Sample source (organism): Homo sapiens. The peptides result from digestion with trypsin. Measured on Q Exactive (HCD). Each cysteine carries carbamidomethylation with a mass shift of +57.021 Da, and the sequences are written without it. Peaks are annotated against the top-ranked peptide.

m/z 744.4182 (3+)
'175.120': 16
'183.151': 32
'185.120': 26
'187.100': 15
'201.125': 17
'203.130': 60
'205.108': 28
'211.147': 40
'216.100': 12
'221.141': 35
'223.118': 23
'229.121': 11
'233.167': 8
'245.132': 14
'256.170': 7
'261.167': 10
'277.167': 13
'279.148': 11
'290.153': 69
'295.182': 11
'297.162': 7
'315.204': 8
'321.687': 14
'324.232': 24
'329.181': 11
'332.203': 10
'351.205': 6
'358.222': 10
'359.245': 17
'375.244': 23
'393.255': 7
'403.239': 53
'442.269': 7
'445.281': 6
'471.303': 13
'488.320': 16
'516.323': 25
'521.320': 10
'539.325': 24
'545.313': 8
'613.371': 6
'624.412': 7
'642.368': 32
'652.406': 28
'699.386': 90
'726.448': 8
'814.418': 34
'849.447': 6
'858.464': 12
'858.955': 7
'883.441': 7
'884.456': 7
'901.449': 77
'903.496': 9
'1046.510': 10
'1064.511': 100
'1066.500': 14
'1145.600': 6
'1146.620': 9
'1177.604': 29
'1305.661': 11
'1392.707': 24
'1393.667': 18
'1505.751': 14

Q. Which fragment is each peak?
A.
* 175.120 = y1+
* 359.245 = y3+
* 545.313 = y5+
* 642.368 = y6+
* 321.687 = y6++
* 699.386 = y7+
* 814.418 = y8+
* 901.449 = y9+
* 1064.511 = y10+
* 1177.604 = y11+
* 1305.661 = y12+
* 1392.707 = y13+
* 858.464 = y16++
* 290.153 = b3+
* 403.239 = b4+
* 516.323 = b5+
* 613.371 = b6+
* 883.441 = y9-H2O+
* 1046.510 = y10-H2O+
* 849.447 = y16-H2O++
* 375.244 = a4+
* 183.151 = int(LP-CO)
* 201.125 = int(LS)
* 211.147 = int(LP)
* 216.100 = int(SQ)
* 324.232 = int(LLP)
* 332.203 = int(AFL)
* 442.269 = int(ILSQ)
* 471.303 = int(FLLP)
* 539.325 = int(PILSQ)

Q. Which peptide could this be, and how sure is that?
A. AAFLLPILSQIYSDGPGEALR
Reliability: near certain, 99%
Other possibilities: nothing close

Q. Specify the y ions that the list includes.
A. y1, y3, y5, y6, y7, y8, y9, y10, y11, y12, y13 and y16.

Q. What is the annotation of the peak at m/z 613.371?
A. For m/z 613.371, the assignment is b6+: the first 6 residues (AAFLLP), charge 1+.